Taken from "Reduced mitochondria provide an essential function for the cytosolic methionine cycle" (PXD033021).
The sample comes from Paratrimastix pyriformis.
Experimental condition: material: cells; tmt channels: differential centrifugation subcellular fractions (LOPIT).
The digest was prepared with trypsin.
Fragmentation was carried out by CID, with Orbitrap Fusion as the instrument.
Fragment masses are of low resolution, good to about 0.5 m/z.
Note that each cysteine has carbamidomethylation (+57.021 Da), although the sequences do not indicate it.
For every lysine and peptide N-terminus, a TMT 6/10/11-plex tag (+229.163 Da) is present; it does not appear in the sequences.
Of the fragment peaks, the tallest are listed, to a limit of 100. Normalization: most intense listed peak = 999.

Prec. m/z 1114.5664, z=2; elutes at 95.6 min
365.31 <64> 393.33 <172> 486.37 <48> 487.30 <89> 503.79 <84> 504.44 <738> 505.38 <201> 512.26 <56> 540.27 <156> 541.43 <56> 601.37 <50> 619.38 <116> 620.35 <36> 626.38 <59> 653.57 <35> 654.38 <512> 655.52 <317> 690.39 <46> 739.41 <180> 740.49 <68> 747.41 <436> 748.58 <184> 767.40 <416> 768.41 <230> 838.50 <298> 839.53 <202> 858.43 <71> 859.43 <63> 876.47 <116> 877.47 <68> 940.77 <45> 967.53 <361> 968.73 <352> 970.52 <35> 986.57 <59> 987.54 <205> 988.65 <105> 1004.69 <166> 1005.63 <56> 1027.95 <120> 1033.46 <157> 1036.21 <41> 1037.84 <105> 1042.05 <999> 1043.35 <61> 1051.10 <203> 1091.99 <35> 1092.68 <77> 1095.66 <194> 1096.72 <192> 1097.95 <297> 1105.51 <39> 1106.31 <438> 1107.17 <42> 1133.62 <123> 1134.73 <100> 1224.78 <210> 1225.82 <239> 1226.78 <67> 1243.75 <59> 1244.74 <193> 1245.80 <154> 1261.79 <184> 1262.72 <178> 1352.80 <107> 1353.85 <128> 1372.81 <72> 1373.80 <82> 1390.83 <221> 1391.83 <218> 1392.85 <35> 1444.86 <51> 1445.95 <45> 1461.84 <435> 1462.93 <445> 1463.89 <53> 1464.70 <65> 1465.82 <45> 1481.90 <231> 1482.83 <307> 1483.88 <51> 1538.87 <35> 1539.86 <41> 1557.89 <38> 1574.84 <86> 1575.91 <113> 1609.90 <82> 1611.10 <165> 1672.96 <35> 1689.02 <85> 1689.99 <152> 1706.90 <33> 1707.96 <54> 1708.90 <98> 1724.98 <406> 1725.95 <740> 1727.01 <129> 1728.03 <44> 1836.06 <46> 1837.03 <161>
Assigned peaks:
  365.31 a1
  393.33 b1
  486.37 y2-H2O
  504.44 y2
  505.38 y2 13C
  540.27 b2
  541.43 b2 13C
  601.37 y3-H2O
  619.38 y3
  620.35 y3 13C
  626.38 a3
  654.38 b3
  690.39 y4
  739.41 a4
  747.41 y5
  748.58 y5 13C
  767.40 b4
  768.41 b4 13C
  838.50 b5
  839.53 b5 13C
  858.43 y6-H2O
  876.47 y6
  877.47 y6 13C
  967.53 b6
  986.57 y7-H2O
  987.54 y7-NH3
  988.65 y7-NH3 13C
  1004.69 y7
  1005.63 y7 13C
  1095.66 b7
  1133.62 y8
  1134.73 y8 13C
  1224.78 b8
  1243.75 y9-H2O
  1244.74 y9-NH3
  1245.80 y9-NH3 13C
  1261.79 y9
  1262.72 y9 13C
  1352.80 b9
  1372.81 y10-H2O
  1373.80 y10-NH3
  1390.83 y10
  1391.83 y10 13C
  1444.86 y11-NH3
  1445.95 y11-NH3 13C
  1461.84 y11
  1462.93 y11 13C
  1464.70 b10-NH3
  1465.82 b10-NH3 13C
  1481.90 b10
  1538.87 b11
  1539.86 b11 13C
  1557.89 y12-NH3
  1574.84 y12
  1609.90 b12
  1689.02 y13
  1706.90 b13-H2O
  1707.96 b13-NH3
  1724.98 b13
  1836.06 y14
Leading candidate: YFNIAEQEQEGADKQ [0.99]
Monoisotopic mass: 2227.1163 Da | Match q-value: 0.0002 | Organism: Paratrimastix pyriformis